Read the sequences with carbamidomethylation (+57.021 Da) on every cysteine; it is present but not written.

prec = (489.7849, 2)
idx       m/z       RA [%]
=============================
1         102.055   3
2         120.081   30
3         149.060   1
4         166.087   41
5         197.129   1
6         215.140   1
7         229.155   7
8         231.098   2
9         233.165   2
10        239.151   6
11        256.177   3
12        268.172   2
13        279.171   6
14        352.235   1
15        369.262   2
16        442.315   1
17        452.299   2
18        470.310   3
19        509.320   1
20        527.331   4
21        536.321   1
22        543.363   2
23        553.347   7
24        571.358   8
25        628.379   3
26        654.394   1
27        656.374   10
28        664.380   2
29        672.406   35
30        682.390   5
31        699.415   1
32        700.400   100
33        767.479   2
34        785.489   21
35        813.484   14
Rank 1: VRLTTELF - 99%
Modified residues: none
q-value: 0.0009
Source protein: Probable U2 small nuclear ribonucleoprotein A' (mog-2, Q9BLB6)
Protein positions: 2-9
Order taken from the database: V1-R2
Ion assignments:
b6	700.400
y1	166.087
a6	672.406
Imm-F	120.081
a7	785.489
b7	813.484
b5	571.358
b5-H2O	553.347
y2	279.171
b2-NH3	239.151
b6-H2O	682.390
b2	256.177
Imm-E	102.055
b4	470.310
a5	543.363
b3	369.262
b4-H2O	452.299
internal-TE	231.098
internal-LT	215.140
b3-NH3	352.235
internal-LT-H2O	197.129
a4	442.315

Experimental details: Species: Caenorhabditis elegans. The sample: strain: syp-4::ha(ie29); gfp::cosa-1(meIs8); genotype: HA-tagged SYP-4, GFP-tagged COSA-1; material: meiotic nuclei from germline; time: young adult (48 hours after L1); medium: peptone-enriched nematode growth medium with E. coli OP50; treatment: bait: anti-HA antibody (SYP-4::HA); extract: anti-HA immunoprecipitation, in-gel digestion. enzyme=chymotrypsin.